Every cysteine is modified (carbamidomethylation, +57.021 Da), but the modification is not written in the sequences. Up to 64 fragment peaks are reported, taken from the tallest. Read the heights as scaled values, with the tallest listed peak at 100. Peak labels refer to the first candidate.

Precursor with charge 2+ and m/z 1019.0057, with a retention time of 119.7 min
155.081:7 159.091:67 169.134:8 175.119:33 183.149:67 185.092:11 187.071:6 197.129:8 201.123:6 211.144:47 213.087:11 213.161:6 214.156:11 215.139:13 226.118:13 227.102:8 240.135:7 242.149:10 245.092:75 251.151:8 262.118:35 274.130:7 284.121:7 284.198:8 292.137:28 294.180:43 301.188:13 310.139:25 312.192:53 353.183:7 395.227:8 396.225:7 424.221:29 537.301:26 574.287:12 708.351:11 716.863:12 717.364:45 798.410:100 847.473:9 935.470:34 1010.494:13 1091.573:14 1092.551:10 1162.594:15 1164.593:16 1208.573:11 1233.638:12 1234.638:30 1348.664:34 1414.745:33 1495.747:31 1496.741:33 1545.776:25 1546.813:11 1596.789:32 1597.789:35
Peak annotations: 262.118 (y2), 798.410 (y8), 935.470 (y9), 1091.573 (y11), 1162.594 (y12), 1233.638 (y13), 1348.664 (y14), 1495.747 (y15), 1596.789 (y16), 717.364 (b14^2+), 213.087 (b2-H2O), 310.139 (b3-H2O), 708.351 (b14-H2O^2+), 1010.494 (precursor-NH3^2+), 294.180 (internal TPL-H2O), 312.192 (internal TPL), 353.183 (internal PPSA), 424.221 (internal PPSAA), 537.301 (internal PPSAAL), 574.287 (internal PLTFD), 159.091 (imm W), 1496.741 (y15 isotope), 1597.789 (y16 isotope)
Peptide: ETPLTFDAAGVHPPSAALWG
ID confidence: 0.99
Modified residues: none
Species: Ruegeria pomeroyi
Stretches of unproven order: E1-L4, G10-V11, S15-L18, W19-G20

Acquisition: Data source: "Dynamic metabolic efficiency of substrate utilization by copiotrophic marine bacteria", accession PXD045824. Species listed for the study: Alteromonas macleodii and Ruegeria pomeroyi DSS-3. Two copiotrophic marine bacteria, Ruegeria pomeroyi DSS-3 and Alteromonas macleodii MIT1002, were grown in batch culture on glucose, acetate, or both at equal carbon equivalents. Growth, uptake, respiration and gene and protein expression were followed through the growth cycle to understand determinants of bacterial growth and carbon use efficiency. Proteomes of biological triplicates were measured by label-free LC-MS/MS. Conditions of this sample: strain: DSS-3; material: cells; medium: acetate. Enzyme used for proteolysis: trypsin. Acquired on Orbitrap Fusion.